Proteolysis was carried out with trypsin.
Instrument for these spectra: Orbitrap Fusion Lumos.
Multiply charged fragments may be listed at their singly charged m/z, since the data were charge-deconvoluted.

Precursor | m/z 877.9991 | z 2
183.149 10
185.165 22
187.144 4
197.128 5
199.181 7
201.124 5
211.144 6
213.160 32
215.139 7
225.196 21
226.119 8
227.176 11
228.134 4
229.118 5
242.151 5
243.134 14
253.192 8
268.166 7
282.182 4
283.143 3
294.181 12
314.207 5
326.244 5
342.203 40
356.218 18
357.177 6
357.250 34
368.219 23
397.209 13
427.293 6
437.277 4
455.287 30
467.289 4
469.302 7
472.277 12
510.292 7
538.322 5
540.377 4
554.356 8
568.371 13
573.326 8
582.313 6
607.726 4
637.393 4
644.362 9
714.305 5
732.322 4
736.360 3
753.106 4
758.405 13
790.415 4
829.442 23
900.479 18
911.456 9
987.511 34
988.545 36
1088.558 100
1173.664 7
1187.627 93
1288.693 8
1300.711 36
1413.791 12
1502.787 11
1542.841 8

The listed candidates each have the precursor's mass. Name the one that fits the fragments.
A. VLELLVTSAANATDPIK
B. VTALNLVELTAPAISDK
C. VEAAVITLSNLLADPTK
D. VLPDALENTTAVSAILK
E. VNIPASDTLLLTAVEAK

Choice A, VLELLVTSAANATDPIK.

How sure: 99%
Peak labels: 183.149 [internal PI-CO], 185.165 [a2], 199.181 [internal LL-CO], 201.124 [internal VT], 211.144 [internal PI], 213.160 [b2], 215.139 [internal LE-CO], 227.176 [internal LL], 243.134 [internal LE], 314.207 [a3], 326.244 [internal LLV], 342.203 [b3], 356.218 [internal LEL], 357.250 [y3], 427.293 [a4], 437.277 [b4-H2O], 455.287 [b4], 469.302 [internal LELL], 472.277 [y4], 540.377 [a5], 568.371 [b5], 573.326 [y5], 644.362 [y6], 758.405 [y7], 829.442 [y8], 900.479 [y9], 987.511 [y10], 1088.558 [y11], 1187.627 [y12], 1300.711 [y13], 1413.791 [y14], 1542.841 [y15]